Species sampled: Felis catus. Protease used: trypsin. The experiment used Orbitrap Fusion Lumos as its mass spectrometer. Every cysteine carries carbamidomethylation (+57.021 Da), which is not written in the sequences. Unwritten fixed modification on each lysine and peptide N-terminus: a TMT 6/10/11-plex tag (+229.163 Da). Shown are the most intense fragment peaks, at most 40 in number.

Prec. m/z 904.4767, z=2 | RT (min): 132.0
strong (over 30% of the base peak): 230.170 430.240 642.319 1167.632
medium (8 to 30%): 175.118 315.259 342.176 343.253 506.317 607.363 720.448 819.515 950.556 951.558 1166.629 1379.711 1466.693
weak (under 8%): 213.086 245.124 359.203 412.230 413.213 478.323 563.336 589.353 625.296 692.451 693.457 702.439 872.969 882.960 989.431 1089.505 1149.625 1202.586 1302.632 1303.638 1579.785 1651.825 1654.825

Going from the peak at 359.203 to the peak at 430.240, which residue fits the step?
A difference of 71.037 is observed; it matches alanine (A), residue mass 71.037.

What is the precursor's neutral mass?
In daltons, 1806.939, from (m/z − 1.00728) × 2.

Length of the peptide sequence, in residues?
Residue count: 14.

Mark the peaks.
175.118 y1; 359.203 y3; 430.240 y4; 642.319 y6; 989.431 y9; 1302.632 y12; 343.253 b1; 506.317 b2; 607.363 b3; 720.448 b4; 819.515 b5; 950.556 b6; 1166.629 b8; 245.124 y2-NH3; 342.176 y3-NH3; 412.230 y4-H2O; 413.213 y4-NH3; 625.296 y6-NH3; 589.353 b3-H2O; 702.439 b4-H2O; 315.259 a1; 478.323 a2; 692.451 a4; 213.086 internal DP; 230.170 tag ion; 951.558 b6 M+1

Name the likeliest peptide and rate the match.
LYTLVMTDPDAPSR - high, 99%